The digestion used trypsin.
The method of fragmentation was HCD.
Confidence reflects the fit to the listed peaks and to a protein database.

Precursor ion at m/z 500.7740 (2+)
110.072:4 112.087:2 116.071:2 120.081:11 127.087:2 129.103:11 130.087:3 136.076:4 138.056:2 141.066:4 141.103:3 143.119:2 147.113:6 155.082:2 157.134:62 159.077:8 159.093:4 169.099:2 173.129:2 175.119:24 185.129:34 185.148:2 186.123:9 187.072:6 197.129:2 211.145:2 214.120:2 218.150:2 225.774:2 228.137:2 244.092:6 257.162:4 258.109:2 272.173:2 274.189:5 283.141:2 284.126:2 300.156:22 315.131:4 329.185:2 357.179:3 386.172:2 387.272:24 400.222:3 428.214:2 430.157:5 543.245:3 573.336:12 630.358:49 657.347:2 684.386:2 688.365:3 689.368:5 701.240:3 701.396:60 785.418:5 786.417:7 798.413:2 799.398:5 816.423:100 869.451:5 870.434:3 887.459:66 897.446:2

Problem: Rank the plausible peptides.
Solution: IADAGADIVR 99%

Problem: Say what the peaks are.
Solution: 816.423: y8; 887.459: y9; 157.134: a2; 701.396: y7; 630.358: y6; 185.129: b2; 175.119: y1; 387.272: y3; 300.156: b3; 573.336: y5; 159.077: int. AD-CO; 187.072: int. AD; 244.092: int. DAG; 799.398: y8-NH3; 274.189: y2; 869.451: y9-H2O; 257.162: y2-NH3; 315.131: int. ADAG; 357.179: int. GADI; 870.434: y9-NH3; 400.222: a5; 798.413: y8-H2O; 258.109: int. ADA; 428.214: b5; 112.087: R-NH3 immonium

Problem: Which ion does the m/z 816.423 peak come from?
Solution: m/z 816.423 is y8: the last 8 residues (DAGADIVR), charge 1+.

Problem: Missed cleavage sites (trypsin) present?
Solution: No, none.